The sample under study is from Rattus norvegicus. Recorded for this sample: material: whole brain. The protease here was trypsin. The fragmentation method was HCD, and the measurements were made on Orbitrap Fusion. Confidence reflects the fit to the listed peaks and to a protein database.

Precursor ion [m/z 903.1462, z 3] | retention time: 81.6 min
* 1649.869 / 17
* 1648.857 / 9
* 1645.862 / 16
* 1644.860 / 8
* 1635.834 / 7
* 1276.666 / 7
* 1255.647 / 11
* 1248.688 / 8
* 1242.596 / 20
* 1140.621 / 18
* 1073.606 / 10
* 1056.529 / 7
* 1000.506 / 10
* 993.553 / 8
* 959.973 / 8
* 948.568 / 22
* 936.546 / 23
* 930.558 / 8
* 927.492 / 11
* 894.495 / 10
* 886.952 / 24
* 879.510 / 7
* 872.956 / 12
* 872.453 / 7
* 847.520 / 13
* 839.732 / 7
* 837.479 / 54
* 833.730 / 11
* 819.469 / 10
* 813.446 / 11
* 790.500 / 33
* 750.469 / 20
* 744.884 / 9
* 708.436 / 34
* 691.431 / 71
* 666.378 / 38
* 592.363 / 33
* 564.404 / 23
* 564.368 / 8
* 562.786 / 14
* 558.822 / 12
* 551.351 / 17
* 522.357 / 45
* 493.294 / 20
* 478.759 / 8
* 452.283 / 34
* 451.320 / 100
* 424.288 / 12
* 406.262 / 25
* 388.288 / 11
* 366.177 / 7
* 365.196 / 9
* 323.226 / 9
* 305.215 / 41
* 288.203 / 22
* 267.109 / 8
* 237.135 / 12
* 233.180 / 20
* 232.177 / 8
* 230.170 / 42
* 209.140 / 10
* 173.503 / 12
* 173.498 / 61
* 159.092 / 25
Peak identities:
451.320,y(1) +K[TMTpro]
522.357,y(2) +A
708.436,y(3) +W
837.479,y(4) +E
936.546,y(5) +V
1073.606,y(6) +H
406.262,b(1) +[TMTpro]-T
493.294,b(2) +S
592.363,b(3) +V
691.431,b(4) +V
790.500,b(5) +V
847.520,b(6) +G
948.568,b(7) +T
1248.688,b(9) +WN
1000.506,b(15)++
819.469,y(4)-H2O
930.558,b(7)-H2O
564.368,a(3)
209.140,internal HV-CO
237.135,internal HV
267.109,internal EH
366.177,internal EHV
159.092,imm. W
305.215,cleaved tag
Candidate peptides:
1) [TMTpro]-TSVVVGTWNQEEHVEWAK[TMTpro] (almost certain, 99%)
Chemical formula: C110[13C]14H189N27[15N]4O36 | Calculated monoisotopic mass: 2706.4263 Da | Precursor error: -3.5 ppm | Matched intensity: 51% | Bond coverage: 14 of 17 | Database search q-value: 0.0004 | Organism: Rattus norvegicus | Measured neutral mass: 2706.417 Da | Order not fixed by the main ion series: W8-N9, Q10-E12